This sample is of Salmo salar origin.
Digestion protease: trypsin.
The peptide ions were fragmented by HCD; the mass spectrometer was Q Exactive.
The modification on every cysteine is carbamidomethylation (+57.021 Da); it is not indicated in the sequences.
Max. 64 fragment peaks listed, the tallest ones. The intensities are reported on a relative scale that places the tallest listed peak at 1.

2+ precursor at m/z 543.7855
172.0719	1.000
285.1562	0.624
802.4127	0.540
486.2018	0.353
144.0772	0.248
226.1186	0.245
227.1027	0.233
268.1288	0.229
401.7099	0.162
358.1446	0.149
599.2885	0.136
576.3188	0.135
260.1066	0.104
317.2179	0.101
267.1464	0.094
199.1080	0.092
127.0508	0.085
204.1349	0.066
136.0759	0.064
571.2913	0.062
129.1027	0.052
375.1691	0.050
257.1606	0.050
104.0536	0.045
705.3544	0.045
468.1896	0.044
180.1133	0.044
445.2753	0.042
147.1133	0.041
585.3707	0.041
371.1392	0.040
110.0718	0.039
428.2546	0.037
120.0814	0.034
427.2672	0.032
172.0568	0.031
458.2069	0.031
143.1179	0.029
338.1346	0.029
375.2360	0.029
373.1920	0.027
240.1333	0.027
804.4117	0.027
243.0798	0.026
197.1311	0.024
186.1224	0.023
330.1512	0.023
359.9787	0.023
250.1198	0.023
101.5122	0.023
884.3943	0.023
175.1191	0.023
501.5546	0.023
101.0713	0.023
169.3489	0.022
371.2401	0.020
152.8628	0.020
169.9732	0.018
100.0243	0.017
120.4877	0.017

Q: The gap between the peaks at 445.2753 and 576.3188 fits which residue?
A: Between the peaks lies a gap of 131.0435, matching methionine (M), for which the residue mass is 131.0405.

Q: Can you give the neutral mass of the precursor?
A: Using (m/z − 1.00728) × 2, the mass is 1085.556 Da.

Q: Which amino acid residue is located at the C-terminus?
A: Lysine, written K.

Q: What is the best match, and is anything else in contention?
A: NGIPEMQIGK - 0.99

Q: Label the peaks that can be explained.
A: 172.07 -> b2 | 285.16 -> b3 | 802.41 -> y7 | 486.20 -> int PEMQ | 144.08 -> a2 | 227.10 -> int PE | 268.13 -> b3-NH3 | 401.71 -> y7^2 | 358.14 -> int PEM | 599.29 -> int PEMQI | 576.32 -> y5 | 260.11 -> int MQ | 317.22 -> y3 | 267.15 -> b3-H2O | 199.11 -> int PE-CO | 204.13 -> y2 | 129.10 -> y1-H2O | 257.16 -> a3 | 104.05 -> imm(M) | 705.35 -> y6 | 445.28 -> y4 | 147.11 -> y1 | 428.25 -> y4-NH3 | 427.27 -> y4-H2O | 373.19 -> int MQI | 186.12 -> y2-H2O | 101.07 -> imm(Q)

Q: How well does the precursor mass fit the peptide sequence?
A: The computed m/z is 543.7842; the error is therefore +2.3 ppm.

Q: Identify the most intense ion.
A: The ion observed at m/z 172.0719 is b2. It represents the first 2 residues (NG), charge 1+.

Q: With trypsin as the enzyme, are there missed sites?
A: No missed sites.

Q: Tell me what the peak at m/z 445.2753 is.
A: m/z 445.2753 = y4; the last 4 residues (QIGK), charge 1+.